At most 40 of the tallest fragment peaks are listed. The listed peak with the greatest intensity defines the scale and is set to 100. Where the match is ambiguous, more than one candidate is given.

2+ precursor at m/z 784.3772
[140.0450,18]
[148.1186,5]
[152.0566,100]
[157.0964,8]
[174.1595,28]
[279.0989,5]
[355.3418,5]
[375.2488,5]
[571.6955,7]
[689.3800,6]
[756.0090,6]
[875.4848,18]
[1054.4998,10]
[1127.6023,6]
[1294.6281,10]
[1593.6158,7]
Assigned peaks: b2 at 157.0964, y6 at 689.3800, y8 at 875.4848
Proposed sequence: GVEDYESVDISNLK
ID confidence: possible

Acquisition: The sample was taken from Caenorhabditis elegans. Recorded for this sample: material: whole worm lysate, RNA bait pulldown; time: gravid adult; medium: NGM plates with E. coli HB101. Digestion protease: trypsin. Analysis was carried out on Q Exactive. Note that fragments of known charge are reported as if singly charged.